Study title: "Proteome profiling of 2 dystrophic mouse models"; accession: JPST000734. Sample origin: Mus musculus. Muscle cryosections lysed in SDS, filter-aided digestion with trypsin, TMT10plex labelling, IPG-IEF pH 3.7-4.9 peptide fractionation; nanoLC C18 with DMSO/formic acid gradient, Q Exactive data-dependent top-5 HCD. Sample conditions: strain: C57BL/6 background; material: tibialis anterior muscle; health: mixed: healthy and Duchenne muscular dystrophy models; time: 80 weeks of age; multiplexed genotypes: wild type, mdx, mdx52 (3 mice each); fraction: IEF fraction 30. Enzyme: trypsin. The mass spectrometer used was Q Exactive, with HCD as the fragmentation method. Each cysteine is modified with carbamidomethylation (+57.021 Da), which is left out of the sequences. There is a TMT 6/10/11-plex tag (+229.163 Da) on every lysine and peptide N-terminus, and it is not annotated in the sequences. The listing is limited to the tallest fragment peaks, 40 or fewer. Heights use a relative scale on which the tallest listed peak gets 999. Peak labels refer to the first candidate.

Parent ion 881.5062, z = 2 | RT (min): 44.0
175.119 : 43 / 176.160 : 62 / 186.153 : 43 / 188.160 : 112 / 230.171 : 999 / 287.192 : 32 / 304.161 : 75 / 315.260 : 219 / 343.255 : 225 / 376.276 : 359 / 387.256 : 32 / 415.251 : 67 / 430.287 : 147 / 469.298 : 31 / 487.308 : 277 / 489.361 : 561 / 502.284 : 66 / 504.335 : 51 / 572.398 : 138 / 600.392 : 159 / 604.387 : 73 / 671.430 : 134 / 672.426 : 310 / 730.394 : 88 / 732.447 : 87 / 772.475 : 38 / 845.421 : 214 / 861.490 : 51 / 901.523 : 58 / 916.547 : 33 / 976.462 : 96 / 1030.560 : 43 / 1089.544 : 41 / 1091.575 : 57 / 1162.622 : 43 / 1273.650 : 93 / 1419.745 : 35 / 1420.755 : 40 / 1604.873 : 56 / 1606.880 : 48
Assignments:
y1 +K	376.276
y2 +L	489.361
y3 +D	604.387
y5 +GA	732.447
y6 +E	861.490
y8 +TE	1091.575
y9 +A	1162.622
y12 +SGI	1419.745
b1 +I	343.255
b2 +S	430.287
b3 +G	487.308
b4 +I	600.392
b5 +A	671.430
b6 +T	772.475
b7 +E	901.523
b8 +E	1030.560
b11 +GAD	1273.650
b3-H2O	469.298
a1	315.260
a4	572.398
whole tag	230.171
y12+i	1420.755
Likeliest peptide: ISGIATEEGADLK (almost certain)
Molecular formula: C71[13C]8H134N16[15N]2O26 | Theoretical neutral mass: 1760.9926 Da | Share of listed intensity explained: 72% | Backbone bonds with an ion: 11 of 12 | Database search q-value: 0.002 | Protein: Microtubule-associated protein (Map4, A0A0G2JFH2) | Protein positions: 605-617 | Precursor neutral mass: 1760.998 Da | Cleavage: one end was not made by the enzyme | Order not fixed by the main ion series: G9-A10